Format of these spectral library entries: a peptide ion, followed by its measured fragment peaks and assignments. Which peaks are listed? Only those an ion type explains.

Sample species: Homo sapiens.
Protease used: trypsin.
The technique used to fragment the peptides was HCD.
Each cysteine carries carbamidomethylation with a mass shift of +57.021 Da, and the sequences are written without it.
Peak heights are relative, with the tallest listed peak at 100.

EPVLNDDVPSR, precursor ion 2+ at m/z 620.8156
102.056,6 [a1+]
169.135,11 [int(PV-CO)]
175.120,13 [y1+]
185.166,12 [int(VL-CO)]
197.130,9 [int(PV)]
199.109,14 [a2+]
209.093,24 [b2-H2O+]
213.161,4 [int(VL)]
227.104,13 [b2+]
228.135,8 [int(LN)]
262.153,4 [y2+]
308.162,11 [b3-H2O+]
326.173,5 [b3+]
342.179,7 [y3-NH3+]
343.163,5 [int(LND)]
359.206,70 [y3+]
421.247,11 [b4-H2O+]
439.259,3 [b4+]
458.193,7 [int(LNDD)]
458.274,46 [y4+]
535.291,4 [b5-H2O+]
556.296,8 [y10++]
573.302,25 [y5+]
688.330,40 [y6+]
785.347,15 [y7-NH3+]
802.374,100 [y7+]
898.436,7 [y8-NH3+]
915.458,60 [y8+]
1014.529,22 [y9+]
Confidence: 99%